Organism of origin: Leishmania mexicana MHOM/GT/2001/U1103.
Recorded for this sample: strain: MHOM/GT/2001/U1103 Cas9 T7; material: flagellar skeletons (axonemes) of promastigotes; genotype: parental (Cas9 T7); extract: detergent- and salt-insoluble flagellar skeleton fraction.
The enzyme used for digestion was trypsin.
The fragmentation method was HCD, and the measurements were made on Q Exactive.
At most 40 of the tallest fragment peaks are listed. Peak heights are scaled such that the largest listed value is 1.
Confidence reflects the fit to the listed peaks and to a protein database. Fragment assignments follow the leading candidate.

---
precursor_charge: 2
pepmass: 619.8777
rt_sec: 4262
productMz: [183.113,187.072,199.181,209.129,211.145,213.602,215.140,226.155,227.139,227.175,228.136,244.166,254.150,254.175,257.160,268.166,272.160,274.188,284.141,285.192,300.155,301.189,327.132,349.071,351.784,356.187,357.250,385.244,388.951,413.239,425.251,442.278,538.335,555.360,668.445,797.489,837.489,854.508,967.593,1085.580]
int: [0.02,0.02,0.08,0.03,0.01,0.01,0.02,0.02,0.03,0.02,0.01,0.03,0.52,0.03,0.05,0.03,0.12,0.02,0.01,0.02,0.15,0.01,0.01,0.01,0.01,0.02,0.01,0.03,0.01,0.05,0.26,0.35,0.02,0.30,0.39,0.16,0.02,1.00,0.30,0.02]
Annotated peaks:
274.188,y2+ +VR
442.278,y4+ +PA
555.360,y5+ +L
668.445,y6+ +I
854.508,y8+ +GE
967.593,y9+ +L
272.160,b3+ +GTL
385.244,b4+ +L
257.160,y2-NH3+
425.251,y4-NH3+
538.335,y5-NH3+
837.489,y8-NH3+
254.150,b3-H2O+
244.166,a3+
357.250,a4+
187.072,internal GE
199.181,internal LL-CO
211.145,internal LP
215.140,internal TL
227.175,internal LL
268.166,internal PAV
300.155,internal LGE
413.239,internal LLGE
Peptide: GTLLGEILPAVR (very high, 99%)
Modifications: none; Elemental formula: C56H99N15O16; Intensity explained: 90%; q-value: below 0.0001; Protein: Uncharacterized protein (LMXM_32_3170, E9B4F6); Location: 395-406; Protein's organism: Leishmania mexicana; Stretches of unproven order: G1-L3, G5-E6, P9-A10, V11-R12